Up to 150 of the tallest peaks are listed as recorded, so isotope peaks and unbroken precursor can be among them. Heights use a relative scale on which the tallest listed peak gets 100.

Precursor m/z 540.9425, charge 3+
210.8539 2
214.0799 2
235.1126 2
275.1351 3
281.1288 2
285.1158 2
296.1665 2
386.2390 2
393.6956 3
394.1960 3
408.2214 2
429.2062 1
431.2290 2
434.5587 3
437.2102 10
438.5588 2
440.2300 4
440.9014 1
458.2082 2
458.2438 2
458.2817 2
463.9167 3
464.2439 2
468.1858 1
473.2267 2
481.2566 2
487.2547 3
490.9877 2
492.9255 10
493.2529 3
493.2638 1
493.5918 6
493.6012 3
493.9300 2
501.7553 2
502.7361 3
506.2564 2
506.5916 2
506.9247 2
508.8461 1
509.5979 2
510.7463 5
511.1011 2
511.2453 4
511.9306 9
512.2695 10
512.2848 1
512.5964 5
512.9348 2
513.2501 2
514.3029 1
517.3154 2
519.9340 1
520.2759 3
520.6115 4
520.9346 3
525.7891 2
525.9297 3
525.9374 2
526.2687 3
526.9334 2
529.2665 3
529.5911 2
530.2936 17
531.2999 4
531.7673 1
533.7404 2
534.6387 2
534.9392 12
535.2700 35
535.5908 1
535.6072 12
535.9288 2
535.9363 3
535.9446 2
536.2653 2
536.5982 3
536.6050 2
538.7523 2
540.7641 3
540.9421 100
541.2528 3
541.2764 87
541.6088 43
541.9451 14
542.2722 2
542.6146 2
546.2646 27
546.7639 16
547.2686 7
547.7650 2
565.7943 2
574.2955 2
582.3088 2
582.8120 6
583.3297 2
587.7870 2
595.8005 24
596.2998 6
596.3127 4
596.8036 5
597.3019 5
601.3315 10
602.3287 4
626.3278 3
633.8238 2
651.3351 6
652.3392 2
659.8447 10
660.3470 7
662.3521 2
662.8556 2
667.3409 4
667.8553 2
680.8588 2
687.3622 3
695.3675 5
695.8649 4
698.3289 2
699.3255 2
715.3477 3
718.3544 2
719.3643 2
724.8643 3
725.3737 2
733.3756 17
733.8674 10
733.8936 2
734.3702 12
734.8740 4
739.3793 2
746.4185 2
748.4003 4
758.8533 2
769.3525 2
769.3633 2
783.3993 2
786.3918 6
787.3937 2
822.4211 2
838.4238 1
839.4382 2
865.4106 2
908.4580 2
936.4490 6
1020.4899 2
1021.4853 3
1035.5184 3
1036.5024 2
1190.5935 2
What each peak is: 458.2082 -> y4; 715.3477 -> y6 +TR; 786.3918 -> y7 +A; 393.6956 -> y7^2; 437.2102 -> y8^2 +S; 1020.4899 -> y9 +F; 510.7463 -> y9^2; 546.2646 -> y10^2 +A; 1190.5935 -> y11 +V; 595.8005 -> y11^2; 659.8447 -> y12^2 +K; 695.3675 -> y13^2 +A; 463.9167 -> y13^3; 492.9255 -> y14^3 +S; 511.9306 -> y15^3 +G; 431.2290 -> b5; 530.2936 -> b6 +V; 601.3315 -> b7 +A; 748.4003 -> b8 +F; 582.3088 -> b12^2; 733.3756 -> b15^2 +STN; 698.3289 -> y6-17; 769.3633 -> y7-17; 651.3351 -> y12-17^2; 214.0799 -> b3-18; 285.1158 -> b4-18; 512.2848 -> b6-18; 583.3297 -> b7-18; 667.3409 -> b14-18^2; 724.8643 -> b15-17^2; 534.9392 -> parent-18^3; 535.2700 -> parent-17^3; 540.9421 -> parent^3; 386.2390 -> internal-SAKV; 394.1960 -> y7^2 M+1; 493.2638 -> y14^3 M+1; 511.2453 -> y9^2 M+1; 512.2695 -> y15^3 M+1; 531.2999 -> b6 M+1; 535.6072 -> parent-17^3 M+1; 535.9446 -> parent-17^3 M+2; 541.2764 -> parent^3 M+1; 541.6088 -> parent^3 M+2; 541.9451 -> parent^3 M+3; 546.7639 -> y10^2 M+1; 547.2686 -> y10^2 M+2; 547.7650 -> y10^2 M+3; 596.2998 -> y11^2 M+1; 596.8036 -> y11^2 M+2; 597.3019 -> y11^2 M+3; 660.3470 -> y12^2 M+1; 695.8649 -> y13^2 M+1; 787.3937 -> y7 M+1; 1021.4853 -> y9 M+1
Sequence: SGSAKVAFSATRSTNH - 99%
Modifications: none
Calculated mass: 1619.8016 Da
Mass error: +2.5 ppm
Share of listed intensity explained: 71%
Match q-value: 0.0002
Taxon: Mus musculus
Neutral mass: 1619.806 Da
Residues the ladder does not order: T11-R12, S13-N15

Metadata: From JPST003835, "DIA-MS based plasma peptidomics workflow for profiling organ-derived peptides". The origin of the sample is Mus musculus. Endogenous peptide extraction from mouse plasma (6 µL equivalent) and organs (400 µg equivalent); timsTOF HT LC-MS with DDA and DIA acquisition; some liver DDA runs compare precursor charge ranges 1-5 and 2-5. Digestion protocol: none (no protease). Run on timsTOF HT.